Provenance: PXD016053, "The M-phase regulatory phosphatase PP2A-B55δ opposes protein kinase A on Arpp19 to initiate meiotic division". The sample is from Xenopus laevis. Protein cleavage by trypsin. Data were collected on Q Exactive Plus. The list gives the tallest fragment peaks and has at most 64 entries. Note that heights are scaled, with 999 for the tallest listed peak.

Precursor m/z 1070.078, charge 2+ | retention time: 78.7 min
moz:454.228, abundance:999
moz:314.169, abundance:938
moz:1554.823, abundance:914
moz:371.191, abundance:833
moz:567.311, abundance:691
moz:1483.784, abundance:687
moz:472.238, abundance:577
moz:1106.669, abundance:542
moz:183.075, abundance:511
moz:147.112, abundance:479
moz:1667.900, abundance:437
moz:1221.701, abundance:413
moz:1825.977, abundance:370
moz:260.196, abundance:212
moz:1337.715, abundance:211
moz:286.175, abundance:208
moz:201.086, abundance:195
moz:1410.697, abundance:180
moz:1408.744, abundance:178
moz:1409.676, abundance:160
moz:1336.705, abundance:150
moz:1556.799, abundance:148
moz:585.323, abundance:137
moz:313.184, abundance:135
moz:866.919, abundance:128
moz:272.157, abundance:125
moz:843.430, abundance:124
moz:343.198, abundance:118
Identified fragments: 147.112 -> y1 +K, 260.196 -> y2 +I, 1106.669 -> y9, 1221.701 -> y10 +D, 1483.784 -> y12 +FD, 1554.823 -> y13 +A, 1667.900 -> y14 +L, 1825.977 -> y16 +GT, 201.086 -> b2 +[Acetyl]-SA, 314.169 -> b3 +L, 371.191 -> b4 +G, 472.238 -> b5 +T, 585.323 -> b6 +L, 183.075 -> b2-H2O, 454.228 -> b5-H2O, 567.311 -> b6-H2O, 286.175 -> a3, 343.198 -> a4
Candidates, best first: {"[Acetyl]-SALGTLAFDDYGRPFIIIK": "99%"}
Chemical formula: C101H155N23O28
Calculated mass: 2138.1412 Da
Intensity explained: 86%
Taxon: Xenopus laevis
Neutral mass: 2138.141 Da
Residues the ladder does not order: S1-A2, F8-D9, Y11-I17